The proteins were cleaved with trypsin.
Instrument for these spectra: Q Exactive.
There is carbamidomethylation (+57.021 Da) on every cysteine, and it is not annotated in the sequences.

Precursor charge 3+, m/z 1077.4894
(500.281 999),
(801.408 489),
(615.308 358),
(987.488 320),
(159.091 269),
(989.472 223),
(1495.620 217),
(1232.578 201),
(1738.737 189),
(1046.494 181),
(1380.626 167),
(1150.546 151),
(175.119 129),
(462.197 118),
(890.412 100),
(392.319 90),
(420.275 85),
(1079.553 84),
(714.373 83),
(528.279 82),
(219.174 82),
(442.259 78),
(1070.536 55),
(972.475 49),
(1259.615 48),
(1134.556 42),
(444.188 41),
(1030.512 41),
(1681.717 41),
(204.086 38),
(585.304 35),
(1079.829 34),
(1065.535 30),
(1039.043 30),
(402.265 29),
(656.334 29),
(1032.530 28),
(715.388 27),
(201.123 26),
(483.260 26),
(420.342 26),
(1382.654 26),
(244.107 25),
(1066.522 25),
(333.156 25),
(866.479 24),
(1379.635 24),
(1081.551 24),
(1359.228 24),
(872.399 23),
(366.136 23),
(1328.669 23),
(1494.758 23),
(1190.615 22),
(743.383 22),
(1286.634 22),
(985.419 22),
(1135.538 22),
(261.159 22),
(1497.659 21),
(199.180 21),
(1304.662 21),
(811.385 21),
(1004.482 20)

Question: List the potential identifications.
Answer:
1. QGFEPPSFVGWFLGWDDDYWSVDPLDR (confidence 0.98)

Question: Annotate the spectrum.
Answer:
y1+	175.119
y4+	500.281
y5+	615.308
y6+	714.373
y7+	801.408
y8+	987.488
y9+	1150.546
y12+	1495.620
y13+	1681.717
y14+	1738.737
b3+	333.156
b4+	462.197
b8+	890.412
b9+	989.472
b10+	1046.494
b11+	1232.578
b12+	1379.635
y4-NH3+	483.260
b4-H2O+	444.188
b8-H2O+	872.399
int. GW	244.107
int. FL	261.159
int. PPSFV	528.279
int. PPSFVG	585.304
W immonium	159.091

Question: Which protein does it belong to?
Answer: Gelsolin (GSN, P06396), residues 749 to 775.

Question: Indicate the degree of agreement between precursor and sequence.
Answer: The calculated value is m/z 1077.4892, and the resulting error is +0.2 ppm.

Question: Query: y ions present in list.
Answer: y1, y4, y5, y6, y7, y8, y9, y12, y13 and y14.